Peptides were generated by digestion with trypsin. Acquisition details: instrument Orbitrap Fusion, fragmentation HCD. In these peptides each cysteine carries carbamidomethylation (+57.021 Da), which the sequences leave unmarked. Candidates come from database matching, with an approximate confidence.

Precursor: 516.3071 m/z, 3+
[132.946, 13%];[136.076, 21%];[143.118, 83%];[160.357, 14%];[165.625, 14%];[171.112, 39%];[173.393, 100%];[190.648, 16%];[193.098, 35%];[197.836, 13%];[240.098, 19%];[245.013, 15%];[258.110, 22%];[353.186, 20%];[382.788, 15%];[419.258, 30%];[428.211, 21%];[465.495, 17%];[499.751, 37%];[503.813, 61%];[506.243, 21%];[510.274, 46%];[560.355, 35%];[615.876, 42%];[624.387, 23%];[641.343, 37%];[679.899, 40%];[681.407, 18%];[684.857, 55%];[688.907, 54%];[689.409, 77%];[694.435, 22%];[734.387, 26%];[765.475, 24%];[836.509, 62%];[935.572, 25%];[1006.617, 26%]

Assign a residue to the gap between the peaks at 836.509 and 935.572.
The peaks are 99.063 apart, matching valine (V) with residue mass 99.068.

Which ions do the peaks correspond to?
- y6+, 694.435
- y7+, 765.475
- y8+, 836.509
- y9+, 935.572
- y10+, 1006.617
- y10++, 503.813
- y11++, 560.355
- y12++, 624.387
- y13++, 688.907
- b2+, 171.112
- b4+, 428.211
- y12-NH3++, 615.876
- y13-H2O++, 679.899
- a2+, 143.118
- internal EQ-H2O, 240.098
- internal EQ, 258.110
- y13++ isotope, 689.409

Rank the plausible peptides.
* AVEQIAVAAHLGVIR (confidence 99%)

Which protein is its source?
Methionine aminopeptidase (map, A0A0D8FXP9), residues 148 to 162.